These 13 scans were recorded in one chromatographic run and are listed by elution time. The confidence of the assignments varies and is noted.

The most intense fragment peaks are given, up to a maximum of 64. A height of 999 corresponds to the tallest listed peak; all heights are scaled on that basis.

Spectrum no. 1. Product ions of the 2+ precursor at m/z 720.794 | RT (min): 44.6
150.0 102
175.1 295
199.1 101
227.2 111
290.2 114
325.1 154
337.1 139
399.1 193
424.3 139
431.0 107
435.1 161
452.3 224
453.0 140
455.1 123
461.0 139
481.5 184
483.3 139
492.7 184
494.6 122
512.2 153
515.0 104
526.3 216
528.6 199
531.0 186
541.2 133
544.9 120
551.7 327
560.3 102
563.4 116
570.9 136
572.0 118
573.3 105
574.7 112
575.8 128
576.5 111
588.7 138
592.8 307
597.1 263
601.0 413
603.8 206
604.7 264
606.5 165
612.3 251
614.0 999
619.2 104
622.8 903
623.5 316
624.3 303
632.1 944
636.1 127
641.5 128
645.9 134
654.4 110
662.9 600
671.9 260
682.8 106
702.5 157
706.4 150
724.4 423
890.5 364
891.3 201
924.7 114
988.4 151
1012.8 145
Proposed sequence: ERS[+79.9663]PS[+79.9663]PTHVDR
Certainty: fairly high
Competing matches: ES[+79.9663]RPS[+79.9663]PTHVDR (very low)
The order of two neighbouring residues is in doubt.
Backbone bonds with an ion: 5 of 10; Protein's organism: Saccharomyces cerevisiae
Assigned peaks, assuming the first: 175.1 -> y1, 290.2 -> y2, 435.1 -> b3-H2O, 452.3 -> b4-H3PO4, 453.0 -> b3, 526.3 -> y4, 619.2 -> b5-H3PO4, 671.9 -> precursor-H3PO4^2, 706.4 -> y6-H2O, 724.4 -> y6, 890.5 -> y8-H3PO4, 988.4 -> y8

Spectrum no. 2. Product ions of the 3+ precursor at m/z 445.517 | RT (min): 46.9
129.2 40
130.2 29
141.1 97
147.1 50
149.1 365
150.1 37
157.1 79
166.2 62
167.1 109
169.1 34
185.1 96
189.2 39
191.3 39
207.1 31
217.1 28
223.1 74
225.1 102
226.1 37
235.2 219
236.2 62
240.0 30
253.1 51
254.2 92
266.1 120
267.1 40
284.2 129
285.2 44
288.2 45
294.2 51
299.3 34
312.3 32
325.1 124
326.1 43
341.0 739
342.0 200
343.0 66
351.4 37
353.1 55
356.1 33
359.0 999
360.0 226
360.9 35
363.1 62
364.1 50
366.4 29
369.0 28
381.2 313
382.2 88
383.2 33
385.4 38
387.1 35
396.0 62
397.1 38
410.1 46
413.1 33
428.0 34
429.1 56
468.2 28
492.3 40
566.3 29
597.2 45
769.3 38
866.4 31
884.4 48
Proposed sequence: S[+79.9663]PSVDGDSEPHK
Certainty: medium
Competing matches: SPS[+79.9663]VDGDSEPHK (very low)
The site of the modification is ambiguous.
Protein's organism: Saccharomyces cerevisiae
Assigned peaks, assuming the first: 147.1 -> y1, 167.1 -> b2-H3PO4, 254.2 -> b3-H3PO4, 266.1 -> y2-H2O, 284.2 -> y2, 381.2 -> y3, 382.2 -> y3+i, 385.4 -> y7^2, 468.2 -> b5-H3PO4, 566.3 -> b5, 597.2 -> y5, 769.3 -> y7, 884.4 -> y8

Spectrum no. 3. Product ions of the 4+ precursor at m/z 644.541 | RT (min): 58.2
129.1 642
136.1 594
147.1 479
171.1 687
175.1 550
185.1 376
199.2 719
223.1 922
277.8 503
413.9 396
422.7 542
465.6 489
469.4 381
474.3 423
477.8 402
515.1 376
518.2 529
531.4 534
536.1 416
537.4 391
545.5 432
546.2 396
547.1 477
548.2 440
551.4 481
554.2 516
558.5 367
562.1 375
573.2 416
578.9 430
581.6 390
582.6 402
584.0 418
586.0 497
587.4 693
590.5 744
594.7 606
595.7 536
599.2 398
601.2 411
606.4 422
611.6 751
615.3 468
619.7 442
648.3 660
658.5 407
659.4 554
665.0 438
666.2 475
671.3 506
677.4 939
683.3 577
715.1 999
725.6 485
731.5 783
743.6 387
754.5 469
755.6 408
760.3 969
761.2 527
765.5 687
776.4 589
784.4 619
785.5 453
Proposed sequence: TPSYSTSSHTIAS[+79.9663]GGNYTEHNKR
Certainty: fairly high
Backbone bonds with an ion: 5 of 22; Protein's organism: Saccharomyces cerevisiae
Assigned peaks: 136.1 -> imm Y, 171.1 -> a2, 175.1 -> y1, 199.2 -> b2, 554.2 -> y4, 683.3 -> y5, 784.4 -> y6

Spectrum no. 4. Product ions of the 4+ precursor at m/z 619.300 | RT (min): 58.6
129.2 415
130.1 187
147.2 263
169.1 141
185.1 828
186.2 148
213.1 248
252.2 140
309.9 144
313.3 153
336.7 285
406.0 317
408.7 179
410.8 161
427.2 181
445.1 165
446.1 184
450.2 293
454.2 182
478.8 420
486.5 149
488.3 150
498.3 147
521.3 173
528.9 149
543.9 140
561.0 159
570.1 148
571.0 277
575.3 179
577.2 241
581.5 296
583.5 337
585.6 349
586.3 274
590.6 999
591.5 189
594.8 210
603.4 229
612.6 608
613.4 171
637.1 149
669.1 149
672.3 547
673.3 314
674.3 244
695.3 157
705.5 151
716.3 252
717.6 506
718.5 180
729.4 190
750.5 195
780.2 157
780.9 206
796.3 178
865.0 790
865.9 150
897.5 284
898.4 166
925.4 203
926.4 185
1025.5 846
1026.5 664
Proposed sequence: ETERSPSSS[+79.9663]PIHNATKPEEAVK
Certainty: low
Competing matches: ETERSPS[+79.9663]SSPIHNATKPEEAVK (very low); ETERSPSS[+79.9663]SPIHNATKPEEAVK (very low); ETERS[+79.9663]PSSSPIHNATKPEEAVK (very low)
The site of the modification is ambiguous.
Protein's organism: Saccharomyces cerevisiae
Assigned peaks, assuming the first: 129.2 -> y1-H2O, 147.2 -> y1, 213.1 -> b2-H2O, 336.7 -> y6^2, 446.1 -> y4, 478.8 -> y13^3, 498.3 -> b4-H2O, 543.9 -> y10^2, 575.3 -> y5, 577.2 -> b11-H3PO4^2, 586.3 -> b5-NH3 or y16-H2O^3, 603.4 -> b5 or y11-H2O^2, 612.6 -> y11^2, 669.1 -> y12^2, 672.3 -> y6, 673.3 -> y6+i, 695.3 -> b12^2, 717.6 -> y13^2

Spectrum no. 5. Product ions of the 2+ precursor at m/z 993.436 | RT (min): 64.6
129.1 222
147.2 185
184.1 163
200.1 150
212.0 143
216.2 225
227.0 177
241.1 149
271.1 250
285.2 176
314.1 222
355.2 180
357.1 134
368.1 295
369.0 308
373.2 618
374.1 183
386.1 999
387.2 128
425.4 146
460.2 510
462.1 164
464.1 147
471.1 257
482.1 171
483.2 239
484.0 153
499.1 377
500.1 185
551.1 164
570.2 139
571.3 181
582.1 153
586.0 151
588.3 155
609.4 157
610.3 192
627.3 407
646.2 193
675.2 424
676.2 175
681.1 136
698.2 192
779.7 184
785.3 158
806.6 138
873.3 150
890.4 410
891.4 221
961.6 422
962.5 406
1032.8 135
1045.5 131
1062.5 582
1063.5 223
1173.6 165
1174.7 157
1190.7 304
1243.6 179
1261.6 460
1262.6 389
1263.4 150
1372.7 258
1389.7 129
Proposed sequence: S[+79.9663]NSDLQAQTASQSQSPEK
Certainty: medium
Competing matches: SNS[+79.9663]DLQAQTASQSQSPEK (very low)
The site of the modification is ambiguous.
Protein's organism: Saccharomyces cerevisiae
Assigned peaks, assuming the first: 129.1 -> y1-H2O, 147.2 -> y1, 184.1 -> b2-H3PO4, 271.1 -> b3-H3PO4, 355.2 -> y3-H2O, 369.0 -> b3, 373.2 -> y3, 374.1 -> y3+i, 386.1 -> b4-H3PO4, 387.2 -> b4-H3PO4+i, 460.2 -> y4, 499.1 -> b5-H3PO4, 570.2 -> y5-H2O, 571.3 -> y5-NH3, 588.3 -> y5, 627.3 -> b6-H3PO4, 675.2 -> y6, 676.2 -> y6+i, 698.2 -> b7-H3PO4, 890.4 -> y8, 891.4 -> y8+i, 961.6 -> y9, 1045.5 -> y10-NH3, 1062.5 -> y10, 1063.5 -> y10+i, 1190.7 -> y11, 1243.6 -> y12-H2O, 1261.6 -> y12, 1262.6 -> y12+i, 1389.7 -> y13

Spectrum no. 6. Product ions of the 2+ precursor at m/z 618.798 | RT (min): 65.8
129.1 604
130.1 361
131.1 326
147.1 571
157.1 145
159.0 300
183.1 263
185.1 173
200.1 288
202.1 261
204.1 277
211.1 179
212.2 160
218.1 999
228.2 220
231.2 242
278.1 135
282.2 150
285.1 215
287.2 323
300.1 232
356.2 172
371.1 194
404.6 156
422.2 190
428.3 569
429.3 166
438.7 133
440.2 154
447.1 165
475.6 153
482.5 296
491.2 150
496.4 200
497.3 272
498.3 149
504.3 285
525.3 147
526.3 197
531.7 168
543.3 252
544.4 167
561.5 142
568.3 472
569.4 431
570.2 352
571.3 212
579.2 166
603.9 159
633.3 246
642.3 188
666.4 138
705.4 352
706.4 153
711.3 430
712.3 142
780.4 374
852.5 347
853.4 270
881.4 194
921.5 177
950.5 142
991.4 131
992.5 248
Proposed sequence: SAQFHAS[+79.9663]PIAK
Certainty: high
Backbone bonds with an ion: 7 of 10; Protein's organism: Saccharomyces cerevisiae
Assigned peaks: 129.1 -> y1-H2O, 147.1 -> y1, 159.0 -> b2, 200.1 -> y2-H2O, 218.1 -> y2, 287.2 -> b3, 356.2 -> b7-H3PO4^2, 428.3 -> y4, 429.3 -> y4+i, 497.3 -> y5-H3PO4, 568.3 -> y6-H3PO4, 642.3 -> b6, 666.4 -> y6, 705.4 -> y7-H3PO4, 706.4 -> y7-H3PO4+i, 711.3 -> b7-H3PO4, 712.3 -> b7-H3PO4+i, 852.5 -> y8-H3PO4, 921.5 -> b9-H3PO4, 950.5 -> y8, 991.4 -> a9, 992.5 -> b10-H3PO4

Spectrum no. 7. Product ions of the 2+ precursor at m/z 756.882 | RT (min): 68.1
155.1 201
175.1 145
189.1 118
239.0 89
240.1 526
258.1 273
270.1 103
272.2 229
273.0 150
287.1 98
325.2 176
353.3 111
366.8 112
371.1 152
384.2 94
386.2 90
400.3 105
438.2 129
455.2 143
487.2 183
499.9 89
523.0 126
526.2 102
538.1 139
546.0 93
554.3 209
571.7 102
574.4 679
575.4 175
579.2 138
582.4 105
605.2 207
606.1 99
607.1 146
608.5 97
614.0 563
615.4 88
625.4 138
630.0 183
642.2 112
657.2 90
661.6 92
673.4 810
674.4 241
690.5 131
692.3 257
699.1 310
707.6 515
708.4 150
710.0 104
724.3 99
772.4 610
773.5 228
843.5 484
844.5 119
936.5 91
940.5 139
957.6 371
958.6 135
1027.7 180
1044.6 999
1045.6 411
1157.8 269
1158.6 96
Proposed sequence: STS[+79.9663]ISNAVVSSKPR
Certainty: fairly high
Backbone bonds with an ion: 12 of 13; Protein's organism: Saccharomyces cerevisiae
Assigned peaks: 175.1 -> y1, 189.1 -> b2, 258.1 -> b3-H3PO4, 272.2 -> y2, 400.3 -> y3, 487.2 -> y4, 523.0 -> y10^2, 538.1 -> b5-H2O, 574.4 -> y5, 575.4 -> y5+i, 614.0 -> y12-H3PO4^2, 642.2 -> a6, 673.4 -> y6, 674.4 -> y6+i, 707.6 -> precursor-H3PO4^2, 724.3 -> b7-NH3, 772.4 -> y7, 773.5 -> y7+i, 843.5 -> y8, 844.5 -> y8+i, 940.5 -> y9-NH3, 957.6 -> y9, 958.6 -> y9+i, 1044.6 -> y10, 1045.6 -> y10+i, 1157.8 -> y11, 1158.6 -> y11+i

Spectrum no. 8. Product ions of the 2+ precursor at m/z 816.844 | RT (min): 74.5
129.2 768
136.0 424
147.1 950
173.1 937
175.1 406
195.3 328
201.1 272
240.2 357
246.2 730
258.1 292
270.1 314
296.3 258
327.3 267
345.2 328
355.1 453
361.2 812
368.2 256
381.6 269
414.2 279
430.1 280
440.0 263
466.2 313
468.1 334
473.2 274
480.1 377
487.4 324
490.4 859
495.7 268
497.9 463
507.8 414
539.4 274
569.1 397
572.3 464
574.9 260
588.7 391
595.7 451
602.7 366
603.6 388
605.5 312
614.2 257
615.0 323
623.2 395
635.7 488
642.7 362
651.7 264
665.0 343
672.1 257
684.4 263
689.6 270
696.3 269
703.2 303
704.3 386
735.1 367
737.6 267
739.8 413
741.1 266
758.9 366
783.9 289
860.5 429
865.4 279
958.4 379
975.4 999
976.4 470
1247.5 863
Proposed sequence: SSIGSQDSS[+79.9663]DVEDVK
Certainty: medium
Competing matches: SSIGSQDS[+79.9663]SDVEDVK (very low)
The site of the modification is ambiguous.
Protein's organism: Saccharomyces cerevisiae
Assigned peaks, assuming the first: 129.2 -> y1-H2O, 147.1 -> y1 or a2, 175.1 -> b2, 246.2 -> y2, 270.1 -> b3-H2O, 327.3 -> b4-H2O, 345.2 -> b4, 361.2 -> y3, 414.2 -> b5-H2O, 473.2 -> y4-NH3, 490.4 -> y4, 704.3 -> y6, 860.5 -> y8-H3PO4, 958.4 -> y8, 975.4 -> y9-H3PO4, 976.4 -> y9-H3PO4+i, 1247.5 -> y12-H3PO4

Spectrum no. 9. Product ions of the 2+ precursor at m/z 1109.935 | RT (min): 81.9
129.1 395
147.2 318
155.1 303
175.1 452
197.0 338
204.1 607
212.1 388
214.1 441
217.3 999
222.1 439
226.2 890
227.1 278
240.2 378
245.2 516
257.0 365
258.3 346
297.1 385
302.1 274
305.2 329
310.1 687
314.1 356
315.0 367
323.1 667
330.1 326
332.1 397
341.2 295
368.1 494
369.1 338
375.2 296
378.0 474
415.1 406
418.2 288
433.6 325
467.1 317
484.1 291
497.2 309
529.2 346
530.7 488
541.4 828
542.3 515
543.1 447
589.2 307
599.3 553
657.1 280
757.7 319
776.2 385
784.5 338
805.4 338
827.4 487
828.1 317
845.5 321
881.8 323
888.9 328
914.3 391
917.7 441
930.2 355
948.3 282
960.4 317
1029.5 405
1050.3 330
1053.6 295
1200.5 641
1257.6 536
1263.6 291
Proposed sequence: SSSST[+79.9663]PFSTGGNDSNNSSDYK
Certainty: medium
Competing matches: SSSS[+79.9663]TPFSTGGNDSNNSSDYK (very low); SSS[+79.9663]STPFSTGGNDSNNSSDYK (very low)
The site of the modification is ambiguous.
Protein's organism: Saccharomyces cerevisiae
Assigned peaks, assuming the first: 129.1 -> y1-H2O, 147.2 -> y1, 175.1 -> b2, 310.1 -> y2, 529.2 -> b6-H3PO4, 599.3 -> y5, 827.4 -> y7, 845.5 -> y16^2, 914.3 -> y8, 1029.5 -> y9, 1200.5 -> y11, 1257.6 -> y12

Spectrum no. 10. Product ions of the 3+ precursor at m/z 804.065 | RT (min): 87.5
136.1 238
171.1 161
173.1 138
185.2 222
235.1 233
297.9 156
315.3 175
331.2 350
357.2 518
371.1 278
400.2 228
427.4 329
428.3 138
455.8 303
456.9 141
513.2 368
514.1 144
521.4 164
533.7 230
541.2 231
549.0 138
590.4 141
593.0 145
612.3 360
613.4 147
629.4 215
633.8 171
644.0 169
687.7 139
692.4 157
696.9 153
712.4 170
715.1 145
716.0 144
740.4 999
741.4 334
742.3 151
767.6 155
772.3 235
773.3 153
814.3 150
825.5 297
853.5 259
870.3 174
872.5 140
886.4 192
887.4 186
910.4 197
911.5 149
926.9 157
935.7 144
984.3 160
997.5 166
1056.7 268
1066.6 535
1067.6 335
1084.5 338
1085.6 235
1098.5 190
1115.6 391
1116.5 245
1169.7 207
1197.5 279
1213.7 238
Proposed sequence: RTVPSAQLGSSIGTANGSDLS[+79.9663]PSK
Certainty: high
Backbone bonds with an ion: 12 of 23; Protein's organism: Saccharomyces cerevisiae
Assigned peaks: 331.2 -> y3, 357.2 -> b3, 400.2 -> y4-H3PO4, 427.4 -> b8^2, 455.8 -> b9^2, 513.2 -> y5-H3PO4, 514.1 -> y5-H3PO4+i, 541.2 -> b5, 590.4 -> b12-H2O^2, 612.3 -> b6, 613.4 -> b6+i, 712.4 -> a7, 740.4 -> b7, 741.4 -> b7+i, 772.3 -> y8-H3PO4, 853.5 -> b8, 870.3 -> y8, 886.4 -> y9-H3PO4, 910.4 -> b9, 935.7 -> y19^2, 984.3 -> y9, 997.5 -> b10, 1066.6 -> b11-H2O, 1067.6 -> b11-H2O+i, 1084.5 -> b11, 1085.6 -> b11+i, 1115.6 -> y12-H3PO4, 1116.5 -> y12-H3PO4+i, 1197.5 -> b12

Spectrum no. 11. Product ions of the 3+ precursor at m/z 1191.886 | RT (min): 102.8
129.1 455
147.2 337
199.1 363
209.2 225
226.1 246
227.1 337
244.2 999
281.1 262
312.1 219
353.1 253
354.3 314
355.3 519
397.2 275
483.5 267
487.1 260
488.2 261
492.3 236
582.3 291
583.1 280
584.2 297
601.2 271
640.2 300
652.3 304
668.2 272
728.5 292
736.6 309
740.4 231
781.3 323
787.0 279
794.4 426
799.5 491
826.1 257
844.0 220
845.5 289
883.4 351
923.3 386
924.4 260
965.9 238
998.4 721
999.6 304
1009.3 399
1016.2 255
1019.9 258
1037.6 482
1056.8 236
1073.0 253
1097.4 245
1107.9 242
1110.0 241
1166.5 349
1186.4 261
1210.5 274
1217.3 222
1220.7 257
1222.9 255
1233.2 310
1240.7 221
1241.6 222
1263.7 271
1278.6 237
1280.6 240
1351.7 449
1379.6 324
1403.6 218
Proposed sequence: IIEHSDVENENVKDNEELQEIDNVS[+79.9663]LDEPK
Certainty: high
Backbone bonds with an ion: 12 of 29; Protein's organism: Saccharomyces cerevisiae
Assigned peaks: 129.1 -> y1-H2O, 147.2 -> y1, 199.1 -> a2, 209.2 -> b2-H2O, 226.1 -> y2-H2O, 227.1 -> b2, 244.2 -> y2, 488.2 -> y4, 584.2 -> b10^2 or y5-NH3, 601.2 -> y5, 794.4 -> b7, 883.4 -> y8-H3PO4, 923.3 -> b8, 924.4 -> b8+i, 998.4 -> b17^2 or y9-H3PO4, 1037.6 -> b9, 1166.5 -> b10, 1240.7 -> y11-H3PO4, 1280.6 -> b11, 1379.6 -> b12, 1403.6 -> b24^2

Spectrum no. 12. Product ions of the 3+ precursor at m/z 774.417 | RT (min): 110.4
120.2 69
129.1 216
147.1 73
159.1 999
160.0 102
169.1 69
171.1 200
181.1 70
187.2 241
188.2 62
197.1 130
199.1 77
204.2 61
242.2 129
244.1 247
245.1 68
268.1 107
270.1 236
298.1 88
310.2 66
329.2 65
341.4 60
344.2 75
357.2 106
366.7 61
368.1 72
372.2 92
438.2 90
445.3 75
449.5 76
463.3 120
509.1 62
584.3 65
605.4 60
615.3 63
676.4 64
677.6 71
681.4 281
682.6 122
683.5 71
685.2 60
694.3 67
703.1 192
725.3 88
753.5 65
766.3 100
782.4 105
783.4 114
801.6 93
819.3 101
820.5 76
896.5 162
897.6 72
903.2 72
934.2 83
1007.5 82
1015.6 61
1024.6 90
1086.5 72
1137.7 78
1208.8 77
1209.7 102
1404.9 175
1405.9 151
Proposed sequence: SVTS[+79.9663]PTYTPVALQNTPVLKPK
Certainty: low
Competing matches: SVT[+79.9663]SPTYTPVALQNTPVLKPK (very low); S[+79.9663]VTSPTYTPVALQNTPVLKPK (very low)
The site of the modification is ambiguous.
Protein's organism: Saccharomyces cerevisiae
Assigned peaks, assuming the first: 129.1 -> y1-H2O, 147.1 -> y1, 159.1 -> a2, 169.1 -> b2-H2O, 244.1 -> y2, 270.1 -> b3-H2O, 341.4 -> y6^2, 357.2 -> b4-H3PO4, 372.2 -> y3, 681.4 -> y6, 682.6 -> y6+i, 703.1 -> y13^2, 753.5 -> y14^2, 782.4 -> y7, 819.3 -> b8-H3PO4, 896.5 -> y8, 897.6 -> y8+i, 934.2 -> y17^2, 1007.5 -> y9-NH3, 1015.6 -> b10-H3PO4, 1024.6 -> y9, 1086.5 -> b11-H3PO4, 1137.7 -> y10, 1208.8 -> y11, 1404.9 -> y13, 1405.9 -> y13+i

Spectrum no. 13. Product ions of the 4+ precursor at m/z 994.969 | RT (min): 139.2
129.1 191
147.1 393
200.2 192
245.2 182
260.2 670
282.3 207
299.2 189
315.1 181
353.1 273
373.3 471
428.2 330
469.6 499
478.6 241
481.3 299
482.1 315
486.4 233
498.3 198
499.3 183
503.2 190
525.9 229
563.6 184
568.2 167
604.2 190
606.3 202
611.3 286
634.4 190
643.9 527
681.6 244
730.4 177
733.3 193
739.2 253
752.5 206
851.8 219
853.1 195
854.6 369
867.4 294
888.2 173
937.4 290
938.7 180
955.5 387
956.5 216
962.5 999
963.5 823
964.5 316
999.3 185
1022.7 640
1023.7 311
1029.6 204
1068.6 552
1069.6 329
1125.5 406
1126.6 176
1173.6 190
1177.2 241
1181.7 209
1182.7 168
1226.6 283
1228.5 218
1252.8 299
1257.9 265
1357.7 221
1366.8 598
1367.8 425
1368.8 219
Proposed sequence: RQNVLQDTLLANPPSAQSLADEEDDEDS[+79.9663]DEDIILK
Certainty: low
Competing matches: RQNVLQDTLLANPPS[+79.9663]AQSLADEEDDEDSDEDIILK (very low); RQNVLQDTLLANPPSAQS[+79.9663]LADEEDDEDSDEDIILK (very low)
The site of the modification is ambiguous.
Protein's organism: Saccharomyces cerevisiae
Assigned peaks, assuming the first: 129.1 -> a1 or y1-H2O, 147.1 -> y1, 200.2 -> b3^2, 260.2 -> y2, 373.3 -> y3, 428.2 -> b7^2, 478.6 -> b8^2, 481.3 -> b4-NH3, 486.4 -> y4, 498.3 -> b4, 611.3 -> b5, 730.4 -> y6, 937.4 -> b8-H2O, 955.5 -> b8, 956.5 -> b8+i, 1022.7 -> y17^2, 1029.6 -> y9-H3PO4, 1068.6 -> b9, 1069.6 -> b9+i, 1181.7 -> b10, 1182.7 -> b10+i, 1252.8 -> b11, 1257.9 -> y22^2, 1366.8 -> b12, 1367.8 -> b12+i

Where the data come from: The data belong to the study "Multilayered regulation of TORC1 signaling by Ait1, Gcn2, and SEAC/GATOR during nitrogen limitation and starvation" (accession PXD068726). The material is from Saccharomyces cerevisiae. The sample was digested using trypsin. What were the spectra measured on? Orbitrap Fusion Lumos. Expect fragment mass errors of up to 0.5 m/z.